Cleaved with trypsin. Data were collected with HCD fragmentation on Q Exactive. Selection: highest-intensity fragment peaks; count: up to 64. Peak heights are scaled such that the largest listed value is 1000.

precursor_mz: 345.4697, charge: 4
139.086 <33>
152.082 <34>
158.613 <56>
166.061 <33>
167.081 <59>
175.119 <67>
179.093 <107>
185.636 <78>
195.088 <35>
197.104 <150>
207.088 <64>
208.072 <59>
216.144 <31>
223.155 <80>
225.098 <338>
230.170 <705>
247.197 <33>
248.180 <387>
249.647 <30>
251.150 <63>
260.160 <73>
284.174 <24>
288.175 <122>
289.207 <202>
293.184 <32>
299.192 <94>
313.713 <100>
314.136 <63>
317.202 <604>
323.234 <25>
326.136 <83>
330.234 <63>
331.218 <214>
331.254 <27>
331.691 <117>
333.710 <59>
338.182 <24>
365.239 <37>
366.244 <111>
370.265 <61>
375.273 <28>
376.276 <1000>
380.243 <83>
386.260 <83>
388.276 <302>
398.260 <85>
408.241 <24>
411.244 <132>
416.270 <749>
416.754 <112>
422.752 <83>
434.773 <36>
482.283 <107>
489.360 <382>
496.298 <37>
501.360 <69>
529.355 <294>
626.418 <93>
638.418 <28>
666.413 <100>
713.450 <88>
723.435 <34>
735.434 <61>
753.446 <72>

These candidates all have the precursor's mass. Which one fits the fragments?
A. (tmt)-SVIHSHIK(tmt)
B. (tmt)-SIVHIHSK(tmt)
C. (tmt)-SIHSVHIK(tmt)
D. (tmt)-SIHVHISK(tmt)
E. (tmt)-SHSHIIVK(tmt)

A fits best. The number of matched b and y ions is 12 for A, 7 for B, 7 for C, 6 for D and 2 for E.

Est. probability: 99%
Ions assigned: 376.276 y1, 416.270 b2, 230.170 intact tag, 317.202 b1, 489.360 y2, 225.098 int(HS), 388.276 a2, 529.355 b3, 289.207 a1, 197.104 int(HS-CO), 416.754 y5-H2O^2+, 313.713 y3^2+, 666.413 b4, 626.418 y3, 713.450 y4, 398.260 b2-H2O, 223.155 int(IH-CO), 753.446 b5, 501.360 a3, 207.088 int(HS-H2O), 251.150 int(IH), 735.434 b5-H2O, 333.710 b4^2+, 638.418 a4, 338.182 int(IHS), 284.174 y5^3+